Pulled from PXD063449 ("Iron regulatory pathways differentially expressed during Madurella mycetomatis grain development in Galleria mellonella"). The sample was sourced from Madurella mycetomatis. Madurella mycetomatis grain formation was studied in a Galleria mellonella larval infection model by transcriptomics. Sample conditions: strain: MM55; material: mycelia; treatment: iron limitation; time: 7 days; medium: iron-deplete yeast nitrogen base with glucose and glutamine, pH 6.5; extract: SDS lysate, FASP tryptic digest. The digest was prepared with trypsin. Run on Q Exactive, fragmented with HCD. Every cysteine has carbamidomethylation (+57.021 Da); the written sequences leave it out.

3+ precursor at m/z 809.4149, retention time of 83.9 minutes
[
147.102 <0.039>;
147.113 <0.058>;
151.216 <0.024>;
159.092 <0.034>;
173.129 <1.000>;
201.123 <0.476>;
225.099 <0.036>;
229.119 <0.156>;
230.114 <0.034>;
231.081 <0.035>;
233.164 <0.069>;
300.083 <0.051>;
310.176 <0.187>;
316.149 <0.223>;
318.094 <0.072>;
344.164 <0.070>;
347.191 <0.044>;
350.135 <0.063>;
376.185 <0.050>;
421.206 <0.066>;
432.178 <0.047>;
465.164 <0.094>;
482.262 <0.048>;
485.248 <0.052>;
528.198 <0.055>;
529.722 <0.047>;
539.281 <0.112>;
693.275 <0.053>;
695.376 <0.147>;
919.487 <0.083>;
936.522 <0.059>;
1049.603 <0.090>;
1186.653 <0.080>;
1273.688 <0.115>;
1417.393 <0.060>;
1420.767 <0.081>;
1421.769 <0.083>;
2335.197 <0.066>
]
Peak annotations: 147.11 y1 | 310.18 y2 | 539.28 y4 | 695.38 y6 | 936.52 y8 | 1049.60 y9 | 1186.65 y10 | 1273.69 y11 | 1420.77 y12 | 201.12 b2 | 316.15 b3 | 421.21 y3-NH3 | 919.49 y8-NH3 | 173.13 a2 | 225.10 int SH | 229.12 int ID | 230.11 int TQ | 300.08 int DSD-H2O | 318.09 int DSD | 350.14 int SDF | 376.19 int DFI | 465.16 int DSDF | 485.25 int IFSH | 1421.77 y12 13C
Putative peptide: SIDLDSDFIFSHIQLGVTQYK
Match probability: 0.99
Modifications: none | Chemical formula: C111H168N26O35 | Theoretical neutral mass: 2425.2165 Da | Error: +2.6 ppm | Explained intensity: 83% | Observed mass: 2425.223 Da